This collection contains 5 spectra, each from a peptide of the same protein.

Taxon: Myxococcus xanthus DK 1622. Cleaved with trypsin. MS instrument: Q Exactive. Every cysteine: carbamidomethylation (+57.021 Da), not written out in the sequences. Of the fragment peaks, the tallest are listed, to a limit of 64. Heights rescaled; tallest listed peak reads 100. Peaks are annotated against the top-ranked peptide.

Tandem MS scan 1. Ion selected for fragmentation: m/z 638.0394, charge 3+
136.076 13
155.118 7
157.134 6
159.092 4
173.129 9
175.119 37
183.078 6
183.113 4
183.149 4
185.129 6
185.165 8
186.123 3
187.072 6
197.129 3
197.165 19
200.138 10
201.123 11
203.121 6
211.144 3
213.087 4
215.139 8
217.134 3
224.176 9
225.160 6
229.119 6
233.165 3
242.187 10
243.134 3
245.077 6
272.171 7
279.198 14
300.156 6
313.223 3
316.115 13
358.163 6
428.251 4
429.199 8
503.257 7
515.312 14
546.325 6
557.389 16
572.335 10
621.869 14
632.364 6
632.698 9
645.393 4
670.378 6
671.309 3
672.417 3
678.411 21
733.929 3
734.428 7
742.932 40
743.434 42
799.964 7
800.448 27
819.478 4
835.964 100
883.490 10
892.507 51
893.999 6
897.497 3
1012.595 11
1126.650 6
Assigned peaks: 175.119: y1 +R | 557.389: y4 +LIR | 279.198: y4++ | 672.417: y5 +D | 819.478: y6 +F | 515.312: y8++ +PI | 572.335: y9++ +N | 621.869: y10++ +V | 678.411: y11++ +I | 742.932: y12++ +E | 800.448: y13++ +D | 835.964: y14++ +A | 892.507: y15++ +L | 242.187: b2 +KL | 313.223: b3 +A | 428.251: b4 +D | 670.378: b6 +EI | 883.490: b8 +VN | 1012.595: y8-NH3 | 733.929: y12-H2O++ | 224.176: b2-H2O | 225.160: b2-NH3 | 632.364: prec-NH3+++ | 157.134: int LA-CO | 183.149: int PI-CO | 185.129: int LA | 187.072: int AD | 201.123: int DL-CO | 211.144: int PI | 215.139: int EI-CO | 229.119: int DL | 243.134: int EI | 245.077: int DE | 300.156: int LAD | 316.115: int ADE | 358.163: int DEI | 429.199: int LADE | 632.698: prec-NH3+++ isotope | 743.434: y12++ isotope
Proposed peptides:
  KLADEIVNPIFDLIRR, 99%

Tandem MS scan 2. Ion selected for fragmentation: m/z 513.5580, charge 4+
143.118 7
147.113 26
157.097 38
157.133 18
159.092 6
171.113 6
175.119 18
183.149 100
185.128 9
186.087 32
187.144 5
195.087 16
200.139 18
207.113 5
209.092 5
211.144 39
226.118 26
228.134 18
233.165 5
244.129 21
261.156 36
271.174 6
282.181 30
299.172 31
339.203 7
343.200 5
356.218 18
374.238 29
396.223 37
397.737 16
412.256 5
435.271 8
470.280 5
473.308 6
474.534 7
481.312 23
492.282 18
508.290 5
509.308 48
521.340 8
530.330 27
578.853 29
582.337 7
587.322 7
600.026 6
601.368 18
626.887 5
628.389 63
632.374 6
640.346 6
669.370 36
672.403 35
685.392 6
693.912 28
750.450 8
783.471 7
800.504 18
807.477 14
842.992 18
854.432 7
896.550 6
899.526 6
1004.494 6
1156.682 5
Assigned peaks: 147.113: y1 +K | 261.156: y2 +N | 374.238: y3 +L | 473.308: y4 +V | 530.330: y5 +G | 601.368: y6 +A | 672.403: y7 +A | 800.504: y8 +K | 521.340: y10++ +KL | 578.853: y11++ +D | 628.389: y12++ +V | 693.912: y13++ +M | 750.450: y14++ +L | 807.477: y15++ +N | 842.992: y16++ +A | 899.526: y17++ +L | 600.026: y17+++ | 632.374: y18+++ +P | 474.534: y18++++ | 157.097: b2 +GV | 244.129: y2-NH3 | 783.471: y8-NH3 | 896.550: y9-NH3 | 685.392: y13-NH3++ | 509.308: prec-NH3++++ | 157.133: int LA-CO | 183.149: int PL-CO | 185.128: int LA | 186.087: int AN | 200.139: int KA | 211.144: int PL | 228.134: int NL | 271.174: int KAA | 282.181: int PLA | 299.172: int LAN | 343.200: int VDK | 396.223: int PLAN | 412.256: int LANL | 640.346: int PLANLM
Proposed peptides:
  GVPLANLMVDKLKAAGVLNK, 99%

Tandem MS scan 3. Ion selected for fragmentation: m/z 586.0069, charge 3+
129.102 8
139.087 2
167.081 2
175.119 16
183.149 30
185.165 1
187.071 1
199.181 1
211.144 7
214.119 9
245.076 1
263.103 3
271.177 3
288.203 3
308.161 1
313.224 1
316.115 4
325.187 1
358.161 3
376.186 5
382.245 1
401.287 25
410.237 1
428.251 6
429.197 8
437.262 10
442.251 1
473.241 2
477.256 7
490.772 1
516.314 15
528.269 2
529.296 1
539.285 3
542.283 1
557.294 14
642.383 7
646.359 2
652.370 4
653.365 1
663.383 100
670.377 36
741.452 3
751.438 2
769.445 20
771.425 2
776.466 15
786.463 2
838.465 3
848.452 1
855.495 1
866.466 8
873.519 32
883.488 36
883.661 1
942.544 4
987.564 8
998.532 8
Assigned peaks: 175.119: y1 +R | 288.203: y2 +I | 401.287: y3 +L | 516.314: y4 +D | 663.383: y5 +F | 776.466: y6 +I | 873.519: y7 +P | 437.262: y7++ | 987.564: y8 +N | 313.224: b3 +KLA | 428.251: b4 +D | 557.294: b5 +E | 670.377: b6 +I | 769.445: b7 +V | 883.488: b8 +N | 442.251: b8++ | 490.772: b9++ +P | 271.177: y2-NH3 | 646.359: y5-NH3 | 410.237: b4-H2O | 539.285: b5-H2O | 652.370: b6-H2O | 751.438: b7-H2O | 866.466: b8-NH3 | 529.296: a5 | 642.383: a6 | 741.452: a7 | 855.495: a8 | 183.149: int PI-CO | 187.071: int AD | 211.144: int PI | 214.119: int VN | 245.076: int DE | 263.103: int FD | 316.115: int ADE | 325.187: int NPI | 358.161: int DEI | 376.186: int IFD | 429.197: int LADE | 473.241: int PIFD
Proposed peptides:
  KLADEIVNPIFDLIR, 99%

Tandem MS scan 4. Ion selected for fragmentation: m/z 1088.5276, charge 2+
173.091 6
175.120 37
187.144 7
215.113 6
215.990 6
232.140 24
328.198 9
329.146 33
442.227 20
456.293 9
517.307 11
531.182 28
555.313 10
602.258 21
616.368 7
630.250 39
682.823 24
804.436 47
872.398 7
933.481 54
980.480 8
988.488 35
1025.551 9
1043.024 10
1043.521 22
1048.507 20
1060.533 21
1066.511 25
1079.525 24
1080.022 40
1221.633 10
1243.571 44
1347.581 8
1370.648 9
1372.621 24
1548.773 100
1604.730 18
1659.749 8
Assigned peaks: 175.120: y1 +R | 232.140: y2 +G | 517.307: y5 +TAI | 804.436: y8 +GMV | 933.481: y9 +E | 1048.507: y10 +D | 682.823: y12++ +CR | 988.488: y17++ | 329.146: b3 +AEQ | 442.227: b4 +L | 555.313: b5 +L | 1243.571: b10 | 1372.621: b11 +E | 1659.749: b14 +GMV | 215.113: y2-NH3 | 328.198: y3-NH3 | 1604.730: y14-NH3 | 173.091: a2 | 1079.525: prec-H2O++ | 1080.022: prec-NH3++
Proposed peptides:
  AEQLLQECRDEGMVTAIGR, 99%

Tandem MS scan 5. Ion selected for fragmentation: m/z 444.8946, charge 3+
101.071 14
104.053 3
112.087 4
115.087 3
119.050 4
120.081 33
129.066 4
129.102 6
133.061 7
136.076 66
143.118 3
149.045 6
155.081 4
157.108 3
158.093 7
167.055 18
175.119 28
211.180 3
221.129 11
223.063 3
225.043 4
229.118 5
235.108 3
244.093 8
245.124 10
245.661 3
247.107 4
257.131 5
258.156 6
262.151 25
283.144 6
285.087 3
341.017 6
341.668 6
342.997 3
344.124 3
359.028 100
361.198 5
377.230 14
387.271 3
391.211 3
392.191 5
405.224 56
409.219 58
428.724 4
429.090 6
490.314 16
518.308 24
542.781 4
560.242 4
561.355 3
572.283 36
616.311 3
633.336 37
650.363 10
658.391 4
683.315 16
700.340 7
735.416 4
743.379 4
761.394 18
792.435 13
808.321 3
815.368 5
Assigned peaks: 175.119: y1 +R | 262.151: y2 +S | 409.219: y3 +F | 572.283: y4 +Y | 700.340: y5 +Q | 815.368: y6 +D | 258.156: b2 +RT | 405.224: b3 +F | 518.308: b4 +I | 633.336: b5 +D | 761.394: b6 +Q | 157.108: y1-H2O | 158.093: y1-NH3 | 245.124: y2-NH3 | 391.211: y3-H2O | 392.191: y3-NH3 | 683.315: y5-NH3 | 341.668: y5-H2O++ | 616.311: b5-NH3 | 743.379: b6-H2O | 377.230: a3 | 490.314: a4 | 229.118: int ID | 235.108: int FS | 244.093: int DQ | 101.071: Q immonium | 112.087: R-NH3 immonium | 120.081: F immonium | 136.076: Y immonium
Proposed peptides:
  RTFIDQYFSR, 99%

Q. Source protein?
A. D-lysine 5,6-aminomutase, alpha subunit (kamD, Q1D462).

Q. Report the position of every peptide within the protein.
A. KLADEIVNPIFDLIR (16-30), KLADEIVNPIFDLIRR (16-31), GVPLANLMVDKLKAAGVLNK (54-73), RTFIDQYFSR (274-283), AEQLLQECRDEGMVTAIGR (461-479).

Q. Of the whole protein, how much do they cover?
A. The covered part amounts to 65 of 516 residues (13%).